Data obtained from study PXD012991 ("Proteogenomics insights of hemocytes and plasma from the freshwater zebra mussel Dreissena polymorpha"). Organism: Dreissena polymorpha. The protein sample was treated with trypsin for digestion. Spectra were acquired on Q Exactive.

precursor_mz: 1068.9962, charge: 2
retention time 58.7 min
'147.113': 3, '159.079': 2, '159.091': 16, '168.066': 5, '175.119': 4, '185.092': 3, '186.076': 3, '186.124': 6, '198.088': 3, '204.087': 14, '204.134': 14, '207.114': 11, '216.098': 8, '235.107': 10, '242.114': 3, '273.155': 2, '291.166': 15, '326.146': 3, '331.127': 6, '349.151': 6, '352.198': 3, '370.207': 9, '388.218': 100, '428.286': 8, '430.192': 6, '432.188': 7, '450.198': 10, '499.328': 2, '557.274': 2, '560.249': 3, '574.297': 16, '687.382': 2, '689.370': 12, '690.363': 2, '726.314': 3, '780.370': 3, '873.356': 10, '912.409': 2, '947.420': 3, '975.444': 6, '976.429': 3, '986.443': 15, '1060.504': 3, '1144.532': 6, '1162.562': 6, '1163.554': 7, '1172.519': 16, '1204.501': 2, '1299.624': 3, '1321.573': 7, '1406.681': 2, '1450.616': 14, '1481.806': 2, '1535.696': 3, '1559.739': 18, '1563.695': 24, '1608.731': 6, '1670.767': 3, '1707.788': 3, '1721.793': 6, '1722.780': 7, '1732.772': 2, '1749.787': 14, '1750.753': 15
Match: SFNTQPYHSC(+57.02)VELWPSGK - 0.99
Mods: carbamidomethylation on C10
Elemental formula: C96H137N25O29S
Theoretical neutral mass: 2135.9735 Da
Mass error: +2.0 ppm
Intensity explained: 68%
Backbone bonds with an ion: 13 of 17
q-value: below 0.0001
Order taken from the database: S1-F2, P6-Y7, S9-V11
Annotation: y4 = 388.218; b13 = 1563.695; y13 = 1559.739; y5 = 574.297; imm. W = 159.091; y3 = 291.166; b14 = 1749.787; y2 = 204.134; b12 = 1450.616; a2 = 207.114; b2 = 235.107; b4 = 450.198; y4-H2O = 370.207; int. NT = 216.098; b4-H2O = 432.188; b11 = 1321.573; b8 = 975.444; y2-H2O = 186.124; y10-H2O = 1144.532; y10 = 1162.562; b3 = 349.151; a13 = 1535.696; int. PSG = 242.114; y11 = 1299.624; b5-H2O = 560.249; int. NT-H2O = 198.088; int. PS = 185.092; y14-NH3 = 1670.767; y1 = 147.113; y13^2+ = 780.370; b14-NH3 = 1732.772; y3-H2O = 273.155; y5-NH3 = 557.274; y6 = 687.382; b10-H2O = 1204.501